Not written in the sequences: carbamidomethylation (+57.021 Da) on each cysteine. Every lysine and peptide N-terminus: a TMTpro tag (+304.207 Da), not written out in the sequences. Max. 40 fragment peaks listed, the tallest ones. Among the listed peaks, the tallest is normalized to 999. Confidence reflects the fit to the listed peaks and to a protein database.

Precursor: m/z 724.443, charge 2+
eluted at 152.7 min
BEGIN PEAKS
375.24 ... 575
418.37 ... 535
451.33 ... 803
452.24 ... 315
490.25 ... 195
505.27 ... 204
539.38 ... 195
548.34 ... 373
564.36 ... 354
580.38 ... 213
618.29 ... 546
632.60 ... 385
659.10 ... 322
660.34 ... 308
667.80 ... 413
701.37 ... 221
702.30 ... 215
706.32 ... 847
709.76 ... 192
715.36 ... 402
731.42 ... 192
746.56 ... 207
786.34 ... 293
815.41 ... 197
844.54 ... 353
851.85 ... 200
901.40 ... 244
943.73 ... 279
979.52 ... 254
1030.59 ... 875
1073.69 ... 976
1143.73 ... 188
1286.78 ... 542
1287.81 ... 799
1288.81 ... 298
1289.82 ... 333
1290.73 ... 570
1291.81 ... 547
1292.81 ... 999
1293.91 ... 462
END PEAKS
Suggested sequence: LSLLLNDISR (very strong, 99%)
Chemical formula: C58[13C]7H115N15[15N]2O19; Calculated monoisotopic mass: 1446.8731 Da; Explained intensity: 31%; Cleavages seen: 7 of 9; Protein: Pachytene checkpoint protein 2 homolog (TRIP13, Q15645); Location: 369-378; Species: Homo sapiens
Assignments: 375.24 -> y3, 418.37 -> b1, 490.25 -> y4, 505.27 -> b2, 618.29 -> b3, 715.36 -> prec-H2O(2+), 731.42 -> b4, 844.54 -> b5, 943.73 -> y8, 1030.59 -> y9, 1073.69 -> b7

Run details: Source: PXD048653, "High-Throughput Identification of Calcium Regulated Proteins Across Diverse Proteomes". Sampled organism(s): Homo sapiens. Experimental condition: strain: HEK293T; material: cell lysate, soluble fraction after heating; treatment: thermal gradient 42-62 °C (PISA); fraction: 3. The digesting enzyme was trypsin. These are CID spectra acquired on Orbitrap Eclipse. Fragment m/z values are accurate only to about 0.5.